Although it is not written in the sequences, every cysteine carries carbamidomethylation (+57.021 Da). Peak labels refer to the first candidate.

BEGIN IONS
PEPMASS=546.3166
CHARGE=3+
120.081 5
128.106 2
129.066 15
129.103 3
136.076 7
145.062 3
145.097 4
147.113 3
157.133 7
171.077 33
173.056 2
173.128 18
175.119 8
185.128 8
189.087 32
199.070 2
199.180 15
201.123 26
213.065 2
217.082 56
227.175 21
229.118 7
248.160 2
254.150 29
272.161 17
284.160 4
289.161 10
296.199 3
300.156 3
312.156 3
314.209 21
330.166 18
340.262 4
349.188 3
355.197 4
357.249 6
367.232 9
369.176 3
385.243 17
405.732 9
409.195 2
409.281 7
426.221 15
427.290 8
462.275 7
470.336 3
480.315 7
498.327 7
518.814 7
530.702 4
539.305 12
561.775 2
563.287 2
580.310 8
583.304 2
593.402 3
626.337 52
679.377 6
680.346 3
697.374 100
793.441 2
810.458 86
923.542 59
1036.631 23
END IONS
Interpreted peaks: 175.119 = y1 +R, 289.161 = y2 +N, 426.221 = y3 +H, 539.305 = y4 +L, 626.337 = y5 +S, 697.374 = y6 +A, 349.188 = y6++, 810.458 = y7 +L, 405.732 = y7++, 923.542 = y8 +L, 462.275 = y8++, 1036.631 = y9 +L, 518.814 = y9++, 217.082 = b2 +TD, 330.166 = b3 +L, 409.195 = y3-NH3, 680.346 = y6-NH3, 199.070 = b2-H2O, 312.156 = b3-H2O, 583.304 = b6-H2O, 189.087 = a2, 157.133 = int LA-CO, 173.128 = int SI-CO, 185.128 = int LA, 199.180 = int IL-CO, 201.123 = int SI, 227.175 = int IL, 229.118 = int DL, 254.150 = int LAS-H2O, 272.161 = int LAS, 296.199 = int SIL-H2O, 300.156 = int DLA, 314.209 = int SIL, 340.262 = int ILL, 385.243 = int LASI, 427.290 = int SILL
Proposed peptide: TDLASILLLASLHNR
Match confidence: confident, 99%
Modifications: none
Formula: C72H125N21O22
Precursor error: -1.7 ppm
Cleavages seen: 11 of 14
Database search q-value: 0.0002
Order not shown by the fragments: T1-D2, A4-I6

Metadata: The biological source of the sample is Verticillium dahliae JR2. Recorded for this sample: strain: JR2; material: mycelium; medium: simulated xylem medium; time: 2 days; extract: GFP pull-down eluate. Digestion protease: trypsin. The instrument in this experiment was Q Exactive HF. The peak lists were processed by MaxQuant, which moves fragments of known charge to their 1+ m/z.